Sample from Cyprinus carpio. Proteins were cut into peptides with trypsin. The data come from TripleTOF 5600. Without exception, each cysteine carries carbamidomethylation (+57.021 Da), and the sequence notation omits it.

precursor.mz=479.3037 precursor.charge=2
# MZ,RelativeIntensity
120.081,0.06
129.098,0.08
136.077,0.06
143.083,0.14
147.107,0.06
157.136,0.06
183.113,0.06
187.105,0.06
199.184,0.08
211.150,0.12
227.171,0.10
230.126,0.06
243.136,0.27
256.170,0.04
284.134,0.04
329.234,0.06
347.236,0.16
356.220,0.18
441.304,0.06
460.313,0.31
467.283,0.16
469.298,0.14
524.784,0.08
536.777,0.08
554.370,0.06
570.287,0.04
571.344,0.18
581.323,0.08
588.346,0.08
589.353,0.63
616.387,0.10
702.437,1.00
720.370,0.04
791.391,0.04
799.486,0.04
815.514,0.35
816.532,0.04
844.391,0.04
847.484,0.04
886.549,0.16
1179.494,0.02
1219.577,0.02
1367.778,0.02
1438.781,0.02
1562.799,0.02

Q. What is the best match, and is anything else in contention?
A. {"AALLELLSK": "99%"}

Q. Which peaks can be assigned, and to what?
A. y4 460.313, y5 589.353, y6 702.437, y7 815.514, y8 886.549, b2 143.083, b3 256.170, y5-H2O 571.344, LLE internal 356.220, LLEL internal 469.298

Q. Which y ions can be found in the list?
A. y4, y5, y6, y7 and y8.